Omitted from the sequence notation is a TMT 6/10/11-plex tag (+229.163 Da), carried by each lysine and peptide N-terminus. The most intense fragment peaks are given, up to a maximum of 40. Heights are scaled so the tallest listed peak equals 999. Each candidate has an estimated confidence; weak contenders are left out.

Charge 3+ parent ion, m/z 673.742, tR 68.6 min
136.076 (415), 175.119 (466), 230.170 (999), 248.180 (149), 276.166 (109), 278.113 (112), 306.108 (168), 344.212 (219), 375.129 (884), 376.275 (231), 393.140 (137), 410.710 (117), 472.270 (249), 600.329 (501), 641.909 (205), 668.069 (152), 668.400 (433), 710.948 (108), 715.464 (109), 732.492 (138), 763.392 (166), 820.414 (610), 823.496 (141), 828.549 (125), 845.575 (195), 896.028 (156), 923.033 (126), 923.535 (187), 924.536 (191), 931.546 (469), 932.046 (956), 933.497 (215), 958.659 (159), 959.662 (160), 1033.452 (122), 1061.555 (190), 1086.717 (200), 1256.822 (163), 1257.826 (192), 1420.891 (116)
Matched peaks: 230.170 = whole tag, 820.414 = b(5), 600.329 = b(3), 175.119 = y(1), 136.076 = Y immonium, 472.270 = b(2), 344.212 = b(1), 933.497 = b(6), 1086.717 = y(7), 845.575 = y(5), 1257.826 = y(9) 13C, 1061.555 = b(7), 763.392 = b(4), 1256.822 = y(9), 959.662 = y(6) 13C, 958.659 = y(6), 668.069 = precursor-NH3³⁺, 732.492 = y(4), 828.549 = y(5)-NH3, 715.464 = y(4)-NH3, 276.166 = y(2)
Candidate: NQQYGIQIIKVTR (confidence 99%)
Calculated mass: 2018.2042 Da
Intensity explained: 53%
Bond coverage: 11 of 12
Protein match: Protein Diedel (Diedel, Q9VAK8)
Taxon: Drosophila melanogaster

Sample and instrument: Organism(s): Drosophila melanogaster. The sample: run type: fraction series; strain: w1118; material: thorax (skeletal muscle), male; mixed conditions: age 1 week and 8 weeks; fraction: 5. Enzyme: trypsin. The measurements used Orbitrap Fusion as the mass spectrometer and HCD for fragmentation.